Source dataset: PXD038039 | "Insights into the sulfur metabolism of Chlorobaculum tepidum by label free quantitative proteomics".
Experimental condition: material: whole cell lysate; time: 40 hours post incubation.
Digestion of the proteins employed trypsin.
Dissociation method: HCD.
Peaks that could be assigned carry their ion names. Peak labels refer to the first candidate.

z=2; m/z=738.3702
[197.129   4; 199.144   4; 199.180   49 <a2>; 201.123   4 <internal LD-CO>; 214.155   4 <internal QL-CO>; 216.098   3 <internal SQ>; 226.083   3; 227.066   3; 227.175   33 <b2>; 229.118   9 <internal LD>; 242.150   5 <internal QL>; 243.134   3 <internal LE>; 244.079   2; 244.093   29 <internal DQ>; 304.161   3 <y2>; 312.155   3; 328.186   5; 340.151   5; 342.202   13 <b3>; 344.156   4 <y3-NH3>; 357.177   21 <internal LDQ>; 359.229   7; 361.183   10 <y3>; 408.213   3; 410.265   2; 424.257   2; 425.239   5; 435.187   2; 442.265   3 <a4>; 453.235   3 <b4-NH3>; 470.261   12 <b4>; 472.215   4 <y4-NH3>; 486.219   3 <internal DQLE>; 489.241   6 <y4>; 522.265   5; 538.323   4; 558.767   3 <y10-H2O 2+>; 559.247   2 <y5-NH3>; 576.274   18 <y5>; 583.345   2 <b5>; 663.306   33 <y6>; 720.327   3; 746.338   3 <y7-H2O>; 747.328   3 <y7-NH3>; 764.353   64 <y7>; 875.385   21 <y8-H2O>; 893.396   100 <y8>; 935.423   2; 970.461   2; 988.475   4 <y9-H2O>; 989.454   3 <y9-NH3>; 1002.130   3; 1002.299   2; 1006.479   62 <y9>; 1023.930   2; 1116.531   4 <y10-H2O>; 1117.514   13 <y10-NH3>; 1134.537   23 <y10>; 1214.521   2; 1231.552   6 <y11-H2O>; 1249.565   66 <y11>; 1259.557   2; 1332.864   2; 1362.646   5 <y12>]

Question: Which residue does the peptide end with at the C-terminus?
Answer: Arginine [R].

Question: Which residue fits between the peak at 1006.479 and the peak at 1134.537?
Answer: That is a gap of 128.058, so it matches glutamine (Q) (residue mass 128.059).

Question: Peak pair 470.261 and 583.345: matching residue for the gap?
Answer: Between the peaks lies a gap of 113.084, matching leucine or isoleucine (L/I), for which the residue mass is 113.084.

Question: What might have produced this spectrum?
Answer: LLDQLETSSQGER
Assignment confidence: 99%

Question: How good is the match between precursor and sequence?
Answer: Theoretical m/z 738.3705; mass error -0.3 ppm.